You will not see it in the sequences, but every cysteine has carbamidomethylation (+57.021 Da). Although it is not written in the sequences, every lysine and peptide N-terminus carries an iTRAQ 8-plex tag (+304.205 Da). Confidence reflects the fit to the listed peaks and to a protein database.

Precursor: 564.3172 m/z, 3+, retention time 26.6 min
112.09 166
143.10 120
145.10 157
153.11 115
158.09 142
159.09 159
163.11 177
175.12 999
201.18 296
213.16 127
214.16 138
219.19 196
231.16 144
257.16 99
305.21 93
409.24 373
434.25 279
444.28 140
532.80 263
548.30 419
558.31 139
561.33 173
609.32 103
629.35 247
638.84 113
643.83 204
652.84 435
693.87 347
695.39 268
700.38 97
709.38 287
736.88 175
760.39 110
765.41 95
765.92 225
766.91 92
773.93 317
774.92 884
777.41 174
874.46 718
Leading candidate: ENIRPSESSLVR
Posterior probability: 99%
Alternatives: nothing close
Mods: only the fixed ones
Elemental formula: C64[13C]7H123N22[15N]O24
Calculated monoisotopic mass: 1689.9317 Da
Bond coverage: 9 of 11
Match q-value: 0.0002
Assignments: {"y1": 175.12, "y5": 561.33, "y7": 777.41, "y8": 874.46, "y11++": 629.35, "b1": 434.25, "b2": 548.30, "b4++": 409.24, "b8++": 609.32, "b9++": 652.84, "b10++": 709.38, "y1-NH3": 158.09, "y2-NH3": 257.16, "y7-NH3": 760.39, "b9-H2O++": 643.83, "b10-H2O++": 700.38, "p-H2O+++": 558.31, "internal LV": 213.16, "imm(R-NH3)": 112.09}

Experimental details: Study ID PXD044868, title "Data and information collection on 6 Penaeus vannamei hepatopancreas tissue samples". Origin (species): Penaeus vannamei. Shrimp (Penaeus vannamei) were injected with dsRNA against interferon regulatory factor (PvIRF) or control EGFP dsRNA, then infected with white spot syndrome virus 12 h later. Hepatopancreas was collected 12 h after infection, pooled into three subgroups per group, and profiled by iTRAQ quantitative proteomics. Recorded for this sample: material: hepatopancreas; treatment: white spot syndrome virus infection; time: 12 h post infection. Digestion was done with trypsin. MS/MS acquired on Q Exactive HF.